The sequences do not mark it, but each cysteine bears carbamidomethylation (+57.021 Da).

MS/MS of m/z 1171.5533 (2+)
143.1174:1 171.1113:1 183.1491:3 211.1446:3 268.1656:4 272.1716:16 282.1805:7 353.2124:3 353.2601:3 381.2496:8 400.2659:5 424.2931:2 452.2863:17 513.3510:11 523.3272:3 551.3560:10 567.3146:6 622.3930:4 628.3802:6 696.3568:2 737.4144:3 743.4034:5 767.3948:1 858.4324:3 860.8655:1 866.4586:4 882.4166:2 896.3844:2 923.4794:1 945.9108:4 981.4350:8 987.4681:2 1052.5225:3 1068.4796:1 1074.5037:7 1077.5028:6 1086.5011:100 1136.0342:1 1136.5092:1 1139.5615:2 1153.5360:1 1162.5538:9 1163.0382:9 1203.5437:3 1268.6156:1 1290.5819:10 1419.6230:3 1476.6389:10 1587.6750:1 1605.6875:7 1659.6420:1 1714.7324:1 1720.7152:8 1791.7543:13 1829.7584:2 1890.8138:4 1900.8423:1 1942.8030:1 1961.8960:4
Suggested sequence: AVPIAVADEGESESEDDDLKPR
P(correct): 0.99
Monoisotopic mass: 2341.0921 Da; Precursor mass error: -0.0 ppm; Precursor neutral mass: 2341.092 Da
Fragment annotation:
mz,ion
272.1716,y2
400.2659,y3
513.3510,y4
628.3802,y5
743.4034,y6
858.4324,y7
987.4681,y8
1074.5037,y9
1203.5437,y10
1290.5819,y11
1419.6230,y12
1476.6389,y13
1605.6875,y14
1720.7152,y15
860.8655,y15^2
1791.7543,y16
896.3844,y16^2
1890.8138,y17
945.9108,y17^2
981.4350,y18^2
1086.5011,y20^2
1136.0342,y21^2
171.1113,b2
268.1656,b3
381.2496,b4
452.2863,b5
551.3560,b6
622.3930,b7
737.4144,b8
866.4586,b9
923.4794,b10
1052.5225,b11
1139.5615,b12
1268.6156,b13
1714.7324,b17
1829.7584,b18
1587.6750,y14-18
1077.5028,y20-18^2
143.1174,a2
424.2931,a5
1162.5538,precursor-18^2
1163.0382,precursor-17^2
183.1491,internal PI-28
211.1446,internal PI
282.1805,internal PIA
567.3146,internal PIAVAD

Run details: Recorded for this sample: run type: standard. MS/MS fragmentation: HCD. The peptides are synthetic standards.